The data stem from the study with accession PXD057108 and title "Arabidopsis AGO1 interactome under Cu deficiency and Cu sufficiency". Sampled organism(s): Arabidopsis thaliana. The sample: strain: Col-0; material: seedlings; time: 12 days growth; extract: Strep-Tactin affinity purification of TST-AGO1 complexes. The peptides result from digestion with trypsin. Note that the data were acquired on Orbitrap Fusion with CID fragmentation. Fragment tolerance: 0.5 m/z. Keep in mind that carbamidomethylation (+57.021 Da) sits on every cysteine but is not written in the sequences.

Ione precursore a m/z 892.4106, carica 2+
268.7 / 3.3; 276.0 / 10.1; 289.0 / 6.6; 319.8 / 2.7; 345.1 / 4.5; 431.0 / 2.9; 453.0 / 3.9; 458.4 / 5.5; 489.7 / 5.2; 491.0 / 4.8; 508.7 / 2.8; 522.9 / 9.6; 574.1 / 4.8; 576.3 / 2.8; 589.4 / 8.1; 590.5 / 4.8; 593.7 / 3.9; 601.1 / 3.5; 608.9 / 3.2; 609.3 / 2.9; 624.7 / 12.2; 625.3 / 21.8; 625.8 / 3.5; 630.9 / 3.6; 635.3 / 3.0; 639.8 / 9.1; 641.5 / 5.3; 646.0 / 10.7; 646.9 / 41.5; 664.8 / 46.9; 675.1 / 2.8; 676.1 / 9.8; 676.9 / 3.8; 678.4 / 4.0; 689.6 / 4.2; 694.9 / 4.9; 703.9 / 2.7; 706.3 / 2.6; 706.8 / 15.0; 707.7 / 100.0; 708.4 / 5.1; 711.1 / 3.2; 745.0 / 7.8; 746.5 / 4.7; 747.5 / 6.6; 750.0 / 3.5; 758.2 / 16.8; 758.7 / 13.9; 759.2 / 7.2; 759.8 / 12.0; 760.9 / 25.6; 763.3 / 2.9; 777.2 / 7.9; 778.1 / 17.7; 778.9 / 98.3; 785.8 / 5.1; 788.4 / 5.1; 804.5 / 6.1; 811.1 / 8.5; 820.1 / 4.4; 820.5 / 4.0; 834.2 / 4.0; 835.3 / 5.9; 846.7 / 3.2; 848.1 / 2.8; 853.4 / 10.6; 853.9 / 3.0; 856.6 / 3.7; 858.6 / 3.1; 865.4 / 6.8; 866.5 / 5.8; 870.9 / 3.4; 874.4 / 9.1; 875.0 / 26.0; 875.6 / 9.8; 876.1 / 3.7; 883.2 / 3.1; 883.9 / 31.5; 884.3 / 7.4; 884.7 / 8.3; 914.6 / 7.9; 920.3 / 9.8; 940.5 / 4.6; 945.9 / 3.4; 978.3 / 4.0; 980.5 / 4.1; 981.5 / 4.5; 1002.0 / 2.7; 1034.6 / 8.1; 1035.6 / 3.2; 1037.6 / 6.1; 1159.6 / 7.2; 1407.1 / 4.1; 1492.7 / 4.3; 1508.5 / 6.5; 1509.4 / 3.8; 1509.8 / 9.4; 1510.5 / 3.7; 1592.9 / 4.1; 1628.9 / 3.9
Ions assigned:
y2 +TR: 276.0
y5 +PSE: 589.4
y6 +S: 676.1
y7 +K: 804.5
y9 +DD: 1034.6
y14++: 811.1
b7: 865.4
b8 +D: 980.5
b11++ +KSP: 646.9
prec-H2O++: 883.9
y6 iso1: 676.9
y9 iso1: 1035.6
Best candidate: YTNEKNDDKSPSETR
Certainty: fairly confident, 90%
PTMs: none
Share of listed intensity explained: 15%
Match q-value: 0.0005
Observed mass: 1782.807 Da
Residues whose order the peaks leave open: T2-N6, S12-E13, T14-R15